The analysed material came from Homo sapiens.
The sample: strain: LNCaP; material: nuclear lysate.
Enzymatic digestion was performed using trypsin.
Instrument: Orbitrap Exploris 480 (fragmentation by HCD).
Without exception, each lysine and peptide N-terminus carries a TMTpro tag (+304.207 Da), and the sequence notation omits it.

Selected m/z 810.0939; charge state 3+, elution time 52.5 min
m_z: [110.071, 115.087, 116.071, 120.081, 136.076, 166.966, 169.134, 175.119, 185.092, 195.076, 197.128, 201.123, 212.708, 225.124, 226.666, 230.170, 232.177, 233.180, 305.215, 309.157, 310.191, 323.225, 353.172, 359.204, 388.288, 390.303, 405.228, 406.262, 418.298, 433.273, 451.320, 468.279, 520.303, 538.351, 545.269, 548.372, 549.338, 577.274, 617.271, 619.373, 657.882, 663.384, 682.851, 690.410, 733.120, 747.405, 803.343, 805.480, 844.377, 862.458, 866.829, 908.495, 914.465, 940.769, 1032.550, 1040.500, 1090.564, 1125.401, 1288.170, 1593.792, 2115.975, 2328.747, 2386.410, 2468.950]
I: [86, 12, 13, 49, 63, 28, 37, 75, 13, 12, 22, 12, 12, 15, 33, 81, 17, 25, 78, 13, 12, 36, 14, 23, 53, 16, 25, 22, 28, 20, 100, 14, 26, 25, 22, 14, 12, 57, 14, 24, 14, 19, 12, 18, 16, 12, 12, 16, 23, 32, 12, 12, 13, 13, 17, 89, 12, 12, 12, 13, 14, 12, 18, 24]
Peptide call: QSVANGVEISVPVPSDADSPR (90%)
Modifications: only the fixed ones; Elemental formula: C97[13C]7H171N27[15N]2O37; Calculated monoisotopic mass: 2427.2566 Da; Bonds covered: 9 of 20; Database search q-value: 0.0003; Precursor neutral mass: 2427.260 Da
Peaks accounted for: 175.12 = y1+, 305.22 = intact tag, 359.20 = y3+, 433.27 = b1+, 520.30 = b2+, 545.27 = y5+, 619.37 = b3+, 690.41 = b4+, 844.38 = y8+, 1040.50 = y10+